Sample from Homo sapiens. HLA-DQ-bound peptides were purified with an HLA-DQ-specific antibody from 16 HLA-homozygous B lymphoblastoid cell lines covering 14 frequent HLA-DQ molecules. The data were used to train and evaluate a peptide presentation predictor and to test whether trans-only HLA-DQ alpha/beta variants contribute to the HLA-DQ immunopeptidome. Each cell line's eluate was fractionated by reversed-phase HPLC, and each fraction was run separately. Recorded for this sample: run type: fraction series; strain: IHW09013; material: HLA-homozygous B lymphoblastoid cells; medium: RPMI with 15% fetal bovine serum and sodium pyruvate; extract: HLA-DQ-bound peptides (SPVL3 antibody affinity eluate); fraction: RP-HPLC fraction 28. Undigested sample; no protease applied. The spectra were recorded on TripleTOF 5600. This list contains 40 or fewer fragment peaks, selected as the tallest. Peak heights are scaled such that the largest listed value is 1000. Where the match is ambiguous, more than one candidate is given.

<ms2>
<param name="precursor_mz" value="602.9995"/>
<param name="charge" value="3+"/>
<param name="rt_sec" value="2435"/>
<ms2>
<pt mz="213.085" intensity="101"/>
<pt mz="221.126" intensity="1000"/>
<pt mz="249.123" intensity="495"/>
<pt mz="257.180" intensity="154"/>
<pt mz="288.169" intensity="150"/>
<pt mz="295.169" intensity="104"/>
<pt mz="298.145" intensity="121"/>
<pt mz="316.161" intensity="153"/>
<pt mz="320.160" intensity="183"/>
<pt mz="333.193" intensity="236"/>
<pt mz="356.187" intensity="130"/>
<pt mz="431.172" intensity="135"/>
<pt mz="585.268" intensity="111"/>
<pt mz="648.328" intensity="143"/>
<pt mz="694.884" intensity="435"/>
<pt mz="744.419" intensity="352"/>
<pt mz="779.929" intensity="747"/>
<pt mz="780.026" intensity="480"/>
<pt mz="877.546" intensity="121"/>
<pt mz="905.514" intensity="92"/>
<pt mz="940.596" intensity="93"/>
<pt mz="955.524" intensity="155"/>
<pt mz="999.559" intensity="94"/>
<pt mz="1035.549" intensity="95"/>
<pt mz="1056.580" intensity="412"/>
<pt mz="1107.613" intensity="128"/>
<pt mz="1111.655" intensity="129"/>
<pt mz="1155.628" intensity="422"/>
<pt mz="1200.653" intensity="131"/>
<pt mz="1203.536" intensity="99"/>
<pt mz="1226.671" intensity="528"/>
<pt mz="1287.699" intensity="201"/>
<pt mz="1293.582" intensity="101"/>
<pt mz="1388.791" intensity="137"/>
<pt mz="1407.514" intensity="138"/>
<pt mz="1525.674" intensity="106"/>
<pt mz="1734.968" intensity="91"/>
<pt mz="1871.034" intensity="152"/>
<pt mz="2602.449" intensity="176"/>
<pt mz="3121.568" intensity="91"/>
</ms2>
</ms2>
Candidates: {"TFAVTSILRVAAEDWK": "90%"}
Mods: none
Formula: C83H131N21O24
Calculated monoisotopic mass: 1805.9676 Da
Share of listed intensity explained: 44%
Peak annotations: {"a(2)": 221.126, "y(14)++": 779.929, "b(2)": 249.123, "y(12)++": 694.884, "y(13)++": 744.419, "y(2)": 333.193, "y(11)": 1287.699, "b(3)": 320.160, "y(2)-NH3": 316.161, "y(10)": 1200.653}